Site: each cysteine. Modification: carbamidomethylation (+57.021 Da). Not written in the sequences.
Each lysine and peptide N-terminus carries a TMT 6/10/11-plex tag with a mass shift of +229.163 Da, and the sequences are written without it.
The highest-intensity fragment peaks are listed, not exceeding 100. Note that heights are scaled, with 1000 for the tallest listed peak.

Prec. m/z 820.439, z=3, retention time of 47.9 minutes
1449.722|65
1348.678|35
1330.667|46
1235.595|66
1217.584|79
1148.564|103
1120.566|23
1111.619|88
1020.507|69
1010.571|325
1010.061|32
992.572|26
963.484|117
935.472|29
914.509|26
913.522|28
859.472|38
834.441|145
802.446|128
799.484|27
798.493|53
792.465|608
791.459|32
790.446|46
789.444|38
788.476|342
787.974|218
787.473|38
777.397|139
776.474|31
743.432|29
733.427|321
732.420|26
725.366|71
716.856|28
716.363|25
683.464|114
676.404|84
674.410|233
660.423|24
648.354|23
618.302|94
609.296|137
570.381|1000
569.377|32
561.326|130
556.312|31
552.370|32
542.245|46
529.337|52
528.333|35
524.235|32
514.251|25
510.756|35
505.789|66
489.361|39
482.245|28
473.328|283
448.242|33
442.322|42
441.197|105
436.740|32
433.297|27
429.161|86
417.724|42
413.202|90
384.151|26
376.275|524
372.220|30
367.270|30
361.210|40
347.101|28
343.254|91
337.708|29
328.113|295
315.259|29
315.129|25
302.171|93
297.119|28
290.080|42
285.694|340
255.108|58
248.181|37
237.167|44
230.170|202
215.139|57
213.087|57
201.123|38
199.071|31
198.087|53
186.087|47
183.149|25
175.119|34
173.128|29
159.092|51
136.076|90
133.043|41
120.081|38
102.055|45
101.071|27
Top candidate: MSILCEGQSITPDDLPPK (prob. 0.99)
Molecular formula: C101[13C]8H181N23[15N]2O34S2
Intensity explained: 58%
Backbone bonds with an ion: 17 of 17
Source protein: AAA family ATPase (DQK91_09810, A0A6P1ZH46)
Position in protein: 235-252
Order not shown by the fragments: none
What each peak is:
* 376.275 = y1+
* 473.328 = y2+
* 237.167 = y2++
* 570.381 = y3+
* 285.694 = y3++
* 683.464 = y4+
* 798.493 = y5+
* 913.522 = y6+
* 1010.571 = y7+
* 505.789 = y7++
* 1111.619 = y8+
* 556.312 = y8++
* 361.210 = b1+
* 448.242 = b2+
* 561.326 = b3+
* 674.410 = b4+
* 834.441 = b5+
* 963.484 = b6+
* 1020.507 = b7+
* 1148.564 = b8+
* 1235.595 = b9+
* 1348.678 = b10+
* 1449.722 = b11+
* 552.370 = y3-H2O+
* 1217.584 = b9-H2O+
* 1330.667 = b10-H2O+
* 1120.566 = a8+
* 173.128 = internal-SI-CO
* 186.087 = internal-GQ
* 201.123 = internal-SI
* 213.087 = internal-PD
* 215.139 = internal-IT
* 290.080 = internal-CE
* 297.119 = internal-EGQ-H2O
* 302.171 = internal-SIT
* 315.129 = internal-EGQ
* 328.113 = internal-PDD
* 347.101 = internal-CEG
* 429.161 = internal-TPDD
* 441.197 = internal-PDDL
* 101.071 = immonium Q
* 102.055 = immonium E
* 133.043 = immonium C(cam)
* 230.170 = cleaved tag

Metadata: The sample comes from Oceanidesulfovibrio marinus. Experimental condition: run type: fraction series; strain: CS1; material: cells. Digestion protease: trypsin. Instrument: Q Exactive Plus, HCD.